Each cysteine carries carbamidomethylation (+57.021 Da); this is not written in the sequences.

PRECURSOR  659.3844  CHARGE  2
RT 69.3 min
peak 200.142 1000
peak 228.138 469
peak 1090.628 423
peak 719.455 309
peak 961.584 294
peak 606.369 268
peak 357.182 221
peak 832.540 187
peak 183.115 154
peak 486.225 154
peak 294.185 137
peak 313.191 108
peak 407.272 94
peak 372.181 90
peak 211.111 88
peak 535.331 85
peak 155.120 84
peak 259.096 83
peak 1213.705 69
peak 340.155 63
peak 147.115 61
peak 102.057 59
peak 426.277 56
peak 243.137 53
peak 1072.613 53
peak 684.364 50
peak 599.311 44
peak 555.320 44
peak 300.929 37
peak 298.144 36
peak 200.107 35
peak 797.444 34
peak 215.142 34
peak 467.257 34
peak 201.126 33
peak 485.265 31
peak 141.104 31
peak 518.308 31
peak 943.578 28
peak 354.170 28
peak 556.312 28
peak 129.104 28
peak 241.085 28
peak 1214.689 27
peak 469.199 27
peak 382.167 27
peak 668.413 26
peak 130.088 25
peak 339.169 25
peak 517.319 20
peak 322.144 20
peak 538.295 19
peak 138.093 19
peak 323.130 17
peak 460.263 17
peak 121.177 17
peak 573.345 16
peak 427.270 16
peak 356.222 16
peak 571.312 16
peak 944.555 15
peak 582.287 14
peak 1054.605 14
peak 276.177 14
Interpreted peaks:
147.12 y1 +K
294.19 y2 +F
407.27 y3 +I
535.33 y4 +Q
606.37 y5 +A
719.46 y6 +I
832.54 y7 +I
961.58 y8 +E
1090.63 y9 +E
228.14 b2 +NL
357.18 b3 +E
486.23 b4 +E
599.31 b5 +I
129.10 y1-18
130.09 y1-17
517.32 y4-18
518.31 y4-17
943.58 y8-18
944.56 y8-17
1072.61 y9-18
211.11 b2-17
339.17 b3-18
340.16 b3-17
469.20 b4-17
582.29 b5-17
200.14 a2
200.11 int. AQ
215.14 int. LE-28
241.09 int. EE-18
243.14 int. LE
259.10 int. EE
313.19 int. IAQ
354.17 int. LEE-18
356.22 int. EII
372.18 int. LEE
426.28 int. IIAQ
460.26 int. AQIF
485.27 int. LEEI
102.06 imm E
Likeliest peptide: NLEEIIAQIFK (prob. 99%)
Modified residues: none | Formula: C61H100N14O18 | Calculated mass: 1316.7340 Da | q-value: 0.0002 | From protein: DNA-directed RNA polymerase subunit beta' (rpoC, P77839) | Residues: 619-629 | Protein's organism: Brochothrix thermosphacta

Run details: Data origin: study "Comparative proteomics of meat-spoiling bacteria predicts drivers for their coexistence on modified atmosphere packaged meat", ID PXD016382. The sample: material: bacterial cells; medium: meat simulation medium; time: exponential growth phase. Enzyme: trypsin. Acquisition details: instrument Q Exactive HF-X, fragmentation HCD.